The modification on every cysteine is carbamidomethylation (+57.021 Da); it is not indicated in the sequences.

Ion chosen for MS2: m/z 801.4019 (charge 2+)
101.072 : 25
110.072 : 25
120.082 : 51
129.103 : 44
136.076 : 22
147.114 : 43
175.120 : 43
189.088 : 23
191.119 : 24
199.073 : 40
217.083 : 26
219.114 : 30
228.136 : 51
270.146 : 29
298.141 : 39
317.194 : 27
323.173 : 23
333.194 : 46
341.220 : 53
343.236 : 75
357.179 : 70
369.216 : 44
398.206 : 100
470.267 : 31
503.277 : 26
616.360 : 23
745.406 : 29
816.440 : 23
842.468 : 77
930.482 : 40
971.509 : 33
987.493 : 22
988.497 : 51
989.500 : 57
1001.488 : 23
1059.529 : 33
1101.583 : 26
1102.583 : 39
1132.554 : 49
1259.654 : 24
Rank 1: ESVSDIEPSSEVPVK (high, 90%)
PTMs: none; Elemental formula: C68H112N16O28; Error: +3.8 ppm; Share of listed intensity explained: 28%; Backbone bonds with an ion: 6 of 14; Source protein: Mitochondrial genome maintenance protein MGM101 (MGM101, Q5AI97); Protein positions: 64-78
Interpreted peaks:
129.103	y1-H2O
147.114	y1
189.088	a2
199.073	b2-H2O
217.083	b2
298.141	b3-H2O
343.236	y3
745.406	y7
842.468	y8
971.509	y9

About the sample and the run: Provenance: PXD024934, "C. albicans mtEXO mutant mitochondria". This one is from Candida albicans. The sample: material: isolated mitochondria; extract: FASP trypsin digest. Proteins were subjected to digestion with trypsin. For these measurements the instrument was LTQ Orbitrap Elite and fragmentation was done by HCD.